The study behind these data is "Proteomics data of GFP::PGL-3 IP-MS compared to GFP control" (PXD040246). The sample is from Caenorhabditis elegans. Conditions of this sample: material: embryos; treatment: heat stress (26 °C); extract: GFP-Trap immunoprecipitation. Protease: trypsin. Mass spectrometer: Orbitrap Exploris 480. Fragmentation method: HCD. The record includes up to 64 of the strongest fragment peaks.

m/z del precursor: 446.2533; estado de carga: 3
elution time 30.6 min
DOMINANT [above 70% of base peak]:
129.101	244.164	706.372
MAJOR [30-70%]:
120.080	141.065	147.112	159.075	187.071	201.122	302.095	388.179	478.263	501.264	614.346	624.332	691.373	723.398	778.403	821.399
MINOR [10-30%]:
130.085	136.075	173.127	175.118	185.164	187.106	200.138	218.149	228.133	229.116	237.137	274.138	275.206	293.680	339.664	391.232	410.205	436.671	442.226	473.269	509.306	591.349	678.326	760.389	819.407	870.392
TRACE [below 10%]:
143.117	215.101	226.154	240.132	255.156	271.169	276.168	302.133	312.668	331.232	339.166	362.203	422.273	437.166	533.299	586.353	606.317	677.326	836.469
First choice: SK[Carboxymethyl]NLLVDSFKK
Conf.: likely, 70%
Could also be: something else, long shot, 30%
Fragment ions: 147.112 -> y1, 275.206 -> y2, 422.273 -> y3, 509.306 -> y4, 255.156 -> y4 2+, 624.332 -> y5, 312.668 -> y5 2+, 723.398 -> y6, 362.203 -> y6 2+, 274.138 -> b2, 388.179 -> b3, 501.264 -> b4, 614.346 -> b5, 129.101 -> y1-H2O, 130.085 -> y1-NH3, 606.317 -> y5-H2O, 706.372 -> y6-NH3, 473.269 -> a4, 586.353 -> a5, 302.133 -> VDS internal, 120.080 -> immonium F